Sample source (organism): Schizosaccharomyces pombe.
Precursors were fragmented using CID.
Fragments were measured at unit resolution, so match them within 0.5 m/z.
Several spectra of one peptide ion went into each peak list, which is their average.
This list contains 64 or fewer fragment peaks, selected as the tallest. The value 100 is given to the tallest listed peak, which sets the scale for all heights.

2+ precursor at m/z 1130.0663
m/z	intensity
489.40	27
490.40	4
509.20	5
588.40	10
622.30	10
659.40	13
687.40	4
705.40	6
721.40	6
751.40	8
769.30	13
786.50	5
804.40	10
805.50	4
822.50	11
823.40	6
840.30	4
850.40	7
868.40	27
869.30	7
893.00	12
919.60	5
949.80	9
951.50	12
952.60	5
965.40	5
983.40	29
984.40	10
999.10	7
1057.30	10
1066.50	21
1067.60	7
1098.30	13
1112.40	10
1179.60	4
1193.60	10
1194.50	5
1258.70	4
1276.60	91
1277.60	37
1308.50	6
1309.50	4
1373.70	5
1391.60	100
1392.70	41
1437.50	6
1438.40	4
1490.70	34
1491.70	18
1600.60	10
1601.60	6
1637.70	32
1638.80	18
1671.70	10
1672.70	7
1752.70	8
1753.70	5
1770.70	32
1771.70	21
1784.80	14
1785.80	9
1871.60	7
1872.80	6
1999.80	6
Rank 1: FDVLFM(ox)VDPIDEYAVTQLK
Confidence in the match: 0.99
Modified residues: oxidation on M6; Monoisotopic mass: 2258.1181 Da; Matched intensity: 92%; Taxon: Schizosaccharomyces pombe; Order not fixed by the main ion series: F1-D2, T16-Q17, L18-K19
What each peak is:
489.40  y(4)
490.40  y(4) M+1
588.40  y(5)
622.30  b(5)
659.40  y(6)
687.40  y(12)-H2O²⁺
751.40  b(6)-H2O
769.30  b(6)
804.40  y(7)-H2O
805.50  y(7)-H2O M+1
822.50  y(7)
823.40  y(7) M+1
840.30  a(7)
850.40  b(7)-H2O
868.40  b(7)
869.30  b(7) M+1
893.00  y(15)²⁺
949.80  y(16)²⁺
951.50  y(8)
952.60  y(8) M+1
965.40  b(8)-H2O
983.40  b(8)
984.40  b(8) M+1
999.10  y(17)²⁺
1066.50  y(9)
1067.60  y(9) M+1
1179.60  y(10)
1193.60  b(10)
1194.50  b(10) M+1
1258.70  y(11)-H2O
1276.60  y(11)
1277.60  y(11) M+1
1308.50  b(11)
1309.50  b(11) M+1
1373.70  y(12)-H2O
1391.60  y(12)
1392.70  y(12) M+1
1437.50  b(12)
1438.40  b(12) M+1
1490.70  y(13)
1491.70  y(13) M+1
1600.60  b(13)
1601.60  b(13) M+1
1637.70  y(14)
1638.80  y(14) M+1
1671.70  b(14)
1672.70  b(14) M+1
1752.70  b(15)-H2O
1753.70  b(15)-H2O M+1
1770.70  b(15)
1771.70  b(15) M+1
1784.80  y(15)
1785.80  y(15) M+1
1999.80  b(17)